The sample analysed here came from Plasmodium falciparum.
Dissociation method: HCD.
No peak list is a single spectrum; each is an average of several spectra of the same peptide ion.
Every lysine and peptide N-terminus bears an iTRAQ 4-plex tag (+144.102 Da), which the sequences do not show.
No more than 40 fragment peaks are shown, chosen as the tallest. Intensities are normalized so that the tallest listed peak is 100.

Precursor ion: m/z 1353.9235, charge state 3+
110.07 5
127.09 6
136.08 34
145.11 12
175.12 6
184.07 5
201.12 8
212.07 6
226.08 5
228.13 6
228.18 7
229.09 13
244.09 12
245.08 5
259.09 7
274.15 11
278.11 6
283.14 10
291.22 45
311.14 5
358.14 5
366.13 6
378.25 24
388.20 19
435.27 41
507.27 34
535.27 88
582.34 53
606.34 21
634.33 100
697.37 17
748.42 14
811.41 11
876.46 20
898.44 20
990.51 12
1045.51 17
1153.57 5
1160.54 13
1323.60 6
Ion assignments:
  136.08 imm Y
  145.11 whole tag
  226.08 EN-H2O internal
  228.13 IN internal
  229.09 NN internal
  244.09 EN internal
  245.08 DE internal
  259.09 EE internal
  274.15 b1
  278.11 NY internal
  283.14 FY-CO internal
  291.22 y1
  311.14 FY internal
  358.14 ENN internal
  366.13 YSD internal
  378.25 y2
  388.20 b2
  435.27 y3
  507.27 a3
  535.27 b3
  582.34 y4
  606.34 a4
  634.33 b4
  697.37 y5
  811.41 y6
  876.46 b6
  898.44 y7
  990.51 b7
  1045.51 y8
  1153.57 b8
  1160.54 y9
  1323.60 y10
Proposed sequence: ENFVIENYDENNEEFYSDINNYDFSNDFGSK (99%)
Mods: only the fixed ones | Formula: C174[13C]6H247N41[15N]2O65